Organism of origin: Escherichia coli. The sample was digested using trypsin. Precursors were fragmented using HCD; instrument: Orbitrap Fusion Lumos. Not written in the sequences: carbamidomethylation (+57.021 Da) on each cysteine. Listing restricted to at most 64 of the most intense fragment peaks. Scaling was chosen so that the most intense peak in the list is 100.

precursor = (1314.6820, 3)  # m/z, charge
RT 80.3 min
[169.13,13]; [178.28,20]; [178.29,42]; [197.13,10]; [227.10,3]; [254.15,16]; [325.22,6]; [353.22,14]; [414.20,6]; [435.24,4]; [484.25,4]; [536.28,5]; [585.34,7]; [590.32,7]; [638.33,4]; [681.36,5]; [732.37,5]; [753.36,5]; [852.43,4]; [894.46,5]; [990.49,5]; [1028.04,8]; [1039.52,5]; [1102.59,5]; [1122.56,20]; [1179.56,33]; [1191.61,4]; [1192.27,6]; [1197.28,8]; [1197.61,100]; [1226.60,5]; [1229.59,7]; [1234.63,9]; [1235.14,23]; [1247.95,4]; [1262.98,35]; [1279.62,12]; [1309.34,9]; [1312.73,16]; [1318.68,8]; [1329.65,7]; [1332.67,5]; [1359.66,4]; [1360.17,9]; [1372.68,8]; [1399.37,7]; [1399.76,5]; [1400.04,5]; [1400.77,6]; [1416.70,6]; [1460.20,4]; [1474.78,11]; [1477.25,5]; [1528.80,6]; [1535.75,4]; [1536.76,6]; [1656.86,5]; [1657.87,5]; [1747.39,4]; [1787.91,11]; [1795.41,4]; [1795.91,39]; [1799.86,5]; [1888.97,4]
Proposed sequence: GVPVPPGCLIDVNGVPTTNPAVMQESPLGSLLTFAEHK
Est. probability: 0.90
Mods: only the fixed ones
Chemical formula: C175H281N45O54S2
Mass error: +4.4 ppm
Cleavages seen: 13 of 37
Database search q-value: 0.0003
Protein: Hydroxycarboxylate dehydrogenase B (hcxB, P58409)
Position in protein: 198-235
Species: Escherichia coli
Neutral mass: 3941.024 Da
Order taken from the database: G1-P3, P5-N13, G14-V15, P16-N19, P20-V22, P27-L28, G29-L32, T33-F34, A35-K38
What each peak is: 1235.14 [y23 2+ M+1], 254.15 [b3], 1312.73 [y12], 353.22 [b4], 1474.78 [b15], 1787.91 [y16], 1234.63 [y23 2+], 1318.68 [b13], 1028.04 [y19 2+], 1528.80 [y14], 1400.77 [y13 M+1], 325.22 [a4], 1657.87 [y15 M+1], 1399.76 [y13], 1102.59 [y10], 732.37 [y6], 894.46 [y16 2+], 1656.86 [y15], 484.25 [y4], 1795.41 [y34 2+]